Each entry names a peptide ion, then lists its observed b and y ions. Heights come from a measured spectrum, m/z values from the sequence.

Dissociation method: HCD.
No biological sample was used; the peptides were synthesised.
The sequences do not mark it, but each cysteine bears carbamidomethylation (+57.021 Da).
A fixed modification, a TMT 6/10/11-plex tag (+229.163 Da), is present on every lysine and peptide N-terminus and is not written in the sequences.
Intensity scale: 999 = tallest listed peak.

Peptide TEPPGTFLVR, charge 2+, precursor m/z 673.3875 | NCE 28
(460.26, 999) <b2>,(886.51, 839) <y8>,(175.12, 300) <y1>,(331.22, 180) <b1>,(959.50, 110) <b7>,(1171.66, 110) <b9>
(1072.59, 100) <b8>,(1015.56, 90) <y9>,(812.44, 80) <b6>,(789.46, 50) <y7>,(443.76, 40) <y8^2>,(274.19, 30) <y2>
(557.31, 30) <b3>

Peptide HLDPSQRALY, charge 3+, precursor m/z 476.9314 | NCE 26
(298.17, 999) <b3^2>,(834.45, 739) <y7>,(595.34, 679) <b3>,(417.73, 440) <y7^2>,(367.23, 290) <b1>,(624.36, 250) <b9^2>
(737.39, 250) <y6>,(650.36, 140) <y5>,(182.08, 110) <y1>,(567.81, 110) <b8^2>,(480.31, 80) <b2>,(949.47, 40) <y8>
(184.12, 30) <b1^2>,(240.66, 30) <b2^2>,(346.70, 30) <b4^2>,(522.30, 30) <y4>,(532.30, 30) <b7^2>,(390.22, 20) <b5^2>
(295.17, 10) <y2>,(475.24, 10) <y8^2>

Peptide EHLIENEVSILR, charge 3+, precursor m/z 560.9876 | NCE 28
(496.27, 999) <b2>,(547.79, 819) <b7^2>,(609.36, 819) <b3>,(305.18, 789) <b3^2>,(959.52, 709) <y8>,(488.32, 619) <y4>
(587.39, 509) <y5>,(426.24, 500) <b5^2>,(830.47, 500) <y7>,(361.72, 360) <b4^2>,(483.27, 320) <b6^2>,(716.43, 190) <y6>
(288.20, 160) <y2>,(722.44, 160) <b4>,(248.64, 140) <b2^2>,(1072.60, 140) <y9>,(401.29, 130) <y3>,(175.12, 120) <y1>
(597.32, 110) <b8^2>,(640.84, 90) <b9^2>,(359.21, 80) <b1>,(851.48, 70) <b5>,(415.74, 20) <y7^2>,(536.80, 20) <y9^2>
(1094.57, 20) <b7>

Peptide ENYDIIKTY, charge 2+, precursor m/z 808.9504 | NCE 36
(751.35, 999) <b4>,(864.43, 400) <b5>,(977.51, 290) <b6>,(640.39, 270) <y3>,(866.55, 250) <y5>,(667.89, 220) <b7^2>
(753.47, 190) <y4>,(359.21, 170) <b1>,(473.26, 150) <b2>,(718.41, 110) <b8^2>,(981.58, 110) <y6>,(636.32, 100) <b3>
(1258.69, 100) <y8>,(1144.65, 50) <y7>,(377.24, 30) <y4^2>,(182.08, 20) <y1>